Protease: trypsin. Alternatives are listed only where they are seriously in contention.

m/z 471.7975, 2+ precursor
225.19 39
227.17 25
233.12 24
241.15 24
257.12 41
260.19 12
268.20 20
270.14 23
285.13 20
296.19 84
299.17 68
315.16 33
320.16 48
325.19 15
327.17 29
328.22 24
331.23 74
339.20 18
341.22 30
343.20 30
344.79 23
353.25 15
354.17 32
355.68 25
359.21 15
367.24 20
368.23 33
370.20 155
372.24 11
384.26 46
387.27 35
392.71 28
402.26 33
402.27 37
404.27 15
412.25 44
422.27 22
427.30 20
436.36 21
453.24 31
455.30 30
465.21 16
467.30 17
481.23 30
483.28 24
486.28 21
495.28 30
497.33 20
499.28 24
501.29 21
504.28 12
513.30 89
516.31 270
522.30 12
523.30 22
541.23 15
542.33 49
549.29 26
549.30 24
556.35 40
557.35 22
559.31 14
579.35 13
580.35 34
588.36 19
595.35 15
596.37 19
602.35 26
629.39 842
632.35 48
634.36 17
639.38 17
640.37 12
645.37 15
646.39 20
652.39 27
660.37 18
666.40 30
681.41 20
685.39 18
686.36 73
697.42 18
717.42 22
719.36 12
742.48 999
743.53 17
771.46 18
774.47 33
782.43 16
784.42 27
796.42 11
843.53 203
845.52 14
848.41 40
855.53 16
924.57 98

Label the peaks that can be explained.
260.19 y2 +IK; 331.23 y3 +A; 402.27 y4 +A; 516.31 y5 +N; 629.39 y6 +I; 742.48 y7 +L; 843.53 y8 +T; 422.27 y8^2; 384.26 y4-18; 499.28 y5-17; 296.19 b3-18; 595.35 b6-17; 227.17 internal LI; 257.12 internal NAA; 341.22 internal LIN; 412.25 internal LINA

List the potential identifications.
VTLINAAIK [high]

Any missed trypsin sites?
No missed cleavages.

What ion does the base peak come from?
m/z 742.48 is due to y7, that is, the last 7 residues (LINAAIK), charge 1+.

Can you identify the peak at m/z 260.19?
Ion y2 is the peak at m/z 260.19: the last 2 residues (IK), charge 1+.